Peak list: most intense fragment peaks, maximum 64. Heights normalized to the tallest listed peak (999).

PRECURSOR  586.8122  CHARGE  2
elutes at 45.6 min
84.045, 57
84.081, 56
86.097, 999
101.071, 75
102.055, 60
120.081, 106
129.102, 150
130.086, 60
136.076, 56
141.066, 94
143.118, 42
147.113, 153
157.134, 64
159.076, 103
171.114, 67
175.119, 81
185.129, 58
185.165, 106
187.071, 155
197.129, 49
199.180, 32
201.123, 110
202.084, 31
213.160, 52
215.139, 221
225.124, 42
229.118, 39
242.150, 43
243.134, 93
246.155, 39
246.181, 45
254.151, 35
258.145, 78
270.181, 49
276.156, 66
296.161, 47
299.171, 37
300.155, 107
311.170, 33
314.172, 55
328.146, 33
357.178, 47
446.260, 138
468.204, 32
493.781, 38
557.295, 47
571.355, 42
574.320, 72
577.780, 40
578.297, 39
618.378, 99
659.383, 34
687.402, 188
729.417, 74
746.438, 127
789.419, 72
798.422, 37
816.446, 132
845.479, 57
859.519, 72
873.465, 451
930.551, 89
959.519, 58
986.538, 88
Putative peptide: ADLGELQGLEK (prob. 0.99)
Formula: C50H85N13O19
Calculated monoisotopic mass: 1171.6085 Da
Mass error: +1.2 ppm
Share of listed intensity explained: 67%
Cleavages seen: 8 of 10
Observed mass: 1171.610 Da
Residues the ladder does not order: A1-D2, G8-L9
Labelled peaks: 84.045 -> imm. E-H2O | 84.081 -> imm. K-NH3 | 86.097 -> imm. L/I | 101.071 -> imm. Q | 102.055 -> imm. E | 129.102 -> y(1)-H2O | 130.086 -> y(1)-NH3 | 143.118 -> int(LG-CO) | 147.113 -> y(1) | 159.076 -> a(2) | 171.114 -> int(LG) | 187.071 -> b(2) | 201.123 -> int(DL-CO) | 215.139 -> int(EL-CO) | 225.124 -> int(EL-H2O) | 229.118 -> int(DL) | 242.150 -> int(LQ) | 243.134 -> int(EL) | 258.145 -> y(2)-H2O | 276.156 -> y(2) | 299.171 -> int(LQG) | 300.155 -> b(3) | 357.178 -> b(4) | 446.260 -> y(4) | 468.204 -> b(5)-H2O | 493.781 -> y(9)^2+ | 557.295 -> y(5)-NH3 | 574.320 -> y(5) | 578.297 -> precursor-NH3^2+ | 687.402 -> y(6) | 816.446 -> y(7) | 873.465 -> y(8)

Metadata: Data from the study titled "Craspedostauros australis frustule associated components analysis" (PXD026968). Organism: Craspedostauros australis. Proteomic characterization of frustule associated components (FACs) from the fouling diatom Craspedostauros australis, to identify the polypeptide (caFAP1) that forms the cell wall coating. Anion-exchange purified FACs were analysed as gel bands, and the whole urea/DTT cell wall extract was analysed in gel pieces. The sample: material: frustule (cell wall) extract. Proteins were subjected to digestion with trypsin. MS instrument: Q Exactive HF.